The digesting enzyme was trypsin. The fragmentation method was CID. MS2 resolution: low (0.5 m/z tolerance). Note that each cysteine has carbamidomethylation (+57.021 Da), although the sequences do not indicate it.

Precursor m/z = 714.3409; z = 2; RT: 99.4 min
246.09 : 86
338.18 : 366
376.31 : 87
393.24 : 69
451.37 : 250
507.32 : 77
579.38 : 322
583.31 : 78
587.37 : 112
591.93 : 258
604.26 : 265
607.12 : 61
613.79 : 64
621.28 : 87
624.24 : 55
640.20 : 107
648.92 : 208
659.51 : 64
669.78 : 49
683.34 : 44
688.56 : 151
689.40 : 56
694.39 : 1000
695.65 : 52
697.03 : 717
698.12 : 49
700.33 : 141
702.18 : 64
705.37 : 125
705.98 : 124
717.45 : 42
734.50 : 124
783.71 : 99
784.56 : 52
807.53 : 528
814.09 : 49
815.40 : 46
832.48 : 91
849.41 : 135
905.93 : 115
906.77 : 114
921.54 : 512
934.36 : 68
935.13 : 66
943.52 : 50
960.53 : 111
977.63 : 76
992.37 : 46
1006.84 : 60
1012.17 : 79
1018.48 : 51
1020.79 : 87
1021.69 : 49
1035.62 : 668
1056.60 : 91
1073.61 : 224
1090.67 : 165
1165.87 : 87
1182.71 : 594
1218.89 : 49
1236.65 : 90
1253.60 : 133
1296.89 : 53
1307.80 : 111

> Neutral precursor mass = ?
Multiplying (m/z − 1.00728) by 2 gives a neutral mass of 1426.667 Da.

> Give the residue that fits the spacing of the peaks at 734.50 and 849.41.
The two peaks differ by 114.91; this matches aspartate (D), residue mass 115.03.

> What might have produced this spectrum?
MNFNNLDQLYR - secure

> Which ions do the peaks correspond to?
694.39 (y5+), 1035.62 (y8+), 1182.71 (y9+), 807.53 (y6+), 921.54 (y7+), 338.18 (y2+), 579.38 (y4+), 604.26 (b5-NH3+), 591.93 (y9++), 451.37 (y3+), 1073.61 (b9-NH3+), 648.92 (y10++), 1090.67 (b9+), 849.41 (b7+), 1253.60 (b10+), 705.37 (prec-H2O++), 734.50 (b6+), 960.53 (b8-NH3+), 832.48 (b7-NH3+), 1236.65 (b10-NH3+), 621.28 (b5+), 376.31 (b3-NH3+), 246.09 (b2+), 507.32 (b4+), 977.63 (b8+), 393.24 (b3+), 1018.48 (y8-NH3+), 717.45 (b6-NH3+)

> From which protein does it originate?
Nitrogen fixation protein NifU homolog (nifU, A0A0H3K7P3), residues 1 to 11.